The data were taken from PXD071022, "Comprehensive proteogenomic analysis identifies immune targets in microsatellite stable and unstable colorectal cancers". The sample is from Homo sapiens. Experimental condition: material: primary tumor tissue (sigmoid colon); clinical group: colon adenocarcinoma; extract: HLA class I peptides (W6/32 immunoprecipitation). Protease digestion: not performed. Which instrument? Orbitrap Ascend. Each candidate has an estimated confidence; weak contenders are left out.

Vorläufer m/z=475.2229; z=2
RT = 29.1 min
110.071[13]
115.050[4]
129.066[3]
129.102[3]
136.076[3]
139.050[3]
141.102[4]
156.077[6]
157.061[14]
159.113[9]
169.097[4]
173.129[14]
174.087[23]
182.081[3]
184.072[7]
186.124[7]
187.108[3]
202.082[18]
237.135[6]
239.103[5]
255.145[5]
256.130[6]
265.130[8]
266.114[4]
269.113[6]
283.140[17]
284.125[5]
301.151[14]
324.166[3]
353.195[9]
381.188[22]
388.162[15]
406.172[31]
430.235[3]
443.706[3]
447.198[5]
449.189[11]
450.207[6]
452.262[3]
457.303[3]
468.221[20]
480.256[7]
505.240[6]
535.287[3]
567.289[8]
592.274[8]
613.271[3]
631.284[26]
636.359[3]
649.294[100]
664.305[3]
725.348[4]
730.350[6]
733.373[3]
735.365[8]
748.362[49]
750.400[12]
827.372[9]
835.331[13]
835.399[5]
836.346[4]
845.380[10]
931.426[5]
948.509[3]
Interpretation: NSVGSVHSY [very strong]
Modified residues: none | Calculated monoisotopic mass: 948.4301 Da | Precursor error: +1.2 ppm | Share of listed intensity explained: 63% | Bond coverage: 8 of 8 | From protein: Forkhead box protein J3 (FOXJ3, Q9UPW0) | Taxon: Homo sapiens | Neutral mass: 948.431 Da | Residues the ladder does not order: none
Interpreted peaks: y1 (182.081) | y2 (269.113) | y3 (406.172) | y4 (505.240) | y5 (592.274) | y6 (649.294) | y7 (748.362) | y8 (835.399) | b2 (202.082) | b3 (301.151) | y3-H2O (388.162) | y6-H2O (631.284) | y7-H2O (730.350) | b2-H2O (184.072) | b3-H2O (283.140) | b3-NH3 (284.125) | b7-NH3 (664.305) | a2 (174.087) | SV-CO internal (159.113) | SV-H2O internal (169.097) | SV internal (187.108) | VH internal (237.135) | SVH internal (324.166) | GSVH internal (381.188) | immonium H (110.071) | immonium Y (136.076)